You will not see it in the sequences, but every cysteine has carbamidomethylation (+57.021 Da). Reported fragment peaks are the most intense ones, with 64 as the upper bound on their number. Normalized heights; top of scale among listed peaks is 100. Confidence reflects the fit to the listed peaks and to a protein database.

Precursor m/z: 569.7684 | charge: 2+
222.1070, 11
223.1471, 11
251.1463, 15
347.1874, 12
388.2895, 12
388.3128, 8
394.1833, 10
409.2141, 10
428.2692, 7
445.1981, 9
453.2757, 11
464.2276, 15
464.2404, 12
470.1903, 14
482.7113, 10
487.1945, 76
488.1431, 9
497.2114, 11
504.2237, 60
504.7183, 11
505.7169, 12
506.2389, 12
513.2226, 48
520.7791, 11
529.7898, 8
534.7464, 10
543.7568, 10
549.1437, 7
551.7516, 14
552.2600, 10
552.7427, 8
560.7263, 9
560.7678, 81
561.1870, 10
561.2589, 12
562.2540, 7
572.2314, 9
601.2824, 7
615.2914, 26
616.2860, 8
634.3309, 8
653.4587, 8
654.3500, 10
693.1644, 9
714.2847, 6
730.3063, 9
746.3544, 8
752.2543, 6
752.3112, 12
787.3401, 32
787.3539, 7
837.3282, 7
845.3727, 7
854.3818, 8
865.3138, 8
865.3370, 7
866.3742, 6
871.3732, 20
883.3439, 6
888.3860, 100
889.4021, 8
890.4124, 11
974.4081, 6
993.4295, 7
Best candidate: IHTGDKPY[+79.9663]K - 0.90; or LHTGDKPY[+79.9663]K - 0.10
Modified residues: phosphorylation on Y8 | Elemental formula: C48H76N13O17P | Calculated monoisotopic mass: 1137.5220 Da | Matched intensity: 55% | Backbone bonds with an ion: 6 of 8 | Precursor neutral mass: 1137.522 Da | Order taken from the database: P7-K9
Identified fragments (first sequence): y7 888.3860 | precursor-H2O^2+ 560.7678 | y3 487.1945 | y8-H2O^2+ 504.2237 | y8^2+ 513.2226 | y6 787.3401 | y4 615.2914 | y7-NH3 871.3732 | b2 251.1463 | precursor-NH3^2+ 561.2589 | b5-H2O 506.2389 | precursor-H3PO4^2+ 520.7791 | y8-NH3^2+ 504.7183 | b4 409.2141 | y5 730.3063 | b6-H2O 634.3309 | b8-H2O 974.4081

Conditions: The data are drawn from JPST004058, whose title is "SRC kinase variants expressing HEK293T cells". The sample under study is from Homo sapiens. The peptides come from proteins digested with trypsin.